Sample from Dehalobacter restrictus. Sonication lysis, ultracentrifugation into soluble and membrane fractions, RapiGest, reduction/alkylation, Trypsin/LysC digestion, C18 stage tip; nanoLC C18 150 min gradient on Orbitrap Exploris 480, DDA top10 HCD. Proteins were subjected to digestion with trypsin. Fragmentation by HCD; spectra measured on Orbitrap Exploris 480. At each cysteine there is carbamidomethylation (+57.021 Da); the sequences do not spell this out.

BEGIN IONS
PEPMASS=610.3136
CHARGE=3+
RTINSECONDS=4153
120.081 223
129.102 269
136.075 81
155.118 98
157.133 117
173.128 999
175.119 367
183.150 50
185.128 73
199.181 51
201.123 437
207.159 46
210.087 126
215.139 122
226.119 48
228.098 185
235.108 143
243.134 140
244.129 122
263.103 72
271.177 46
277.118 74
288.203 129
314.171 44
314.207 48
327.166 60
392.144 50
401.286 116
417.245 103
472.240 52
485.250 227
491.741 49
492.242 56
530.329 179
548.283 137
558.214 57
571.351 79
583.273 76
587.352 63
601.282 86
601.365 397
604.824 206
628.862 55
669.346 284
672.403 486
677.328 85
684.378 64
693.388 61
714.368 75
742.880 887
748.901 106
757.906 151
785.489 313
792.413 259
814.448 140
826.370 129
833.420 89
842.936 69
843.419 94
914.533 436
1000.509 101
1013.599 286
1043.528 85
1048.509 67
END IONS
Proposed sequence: GSTVFEILRPEDFYR
Reliability: confident, 99%
Not ruled out: none
Precursor error: +1.9 ppm | Share of listed intensity explained: 31% | Bonds covered: 10 of 14 | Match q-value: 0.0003 | Neutral mass: 1827.919 Da
Fragment annotation: 120.081 -> F immonium, 136.075 -> Y immonium, 175.119 -> y1+, 228.098 -> b3-H2O+, 327.166 -> b4-H2O+, 392.144 -> int. EDF, 485.250 -> y3+, 491.741 -> y7++, 492.242 -> b5+, 548.283 -> y8++, 604.824 -> y9++, 669.346 -> y10++, 742.880 -> y11++, 792.413 -> y12++, 826.370 -> y6+, 842.936 -> y13++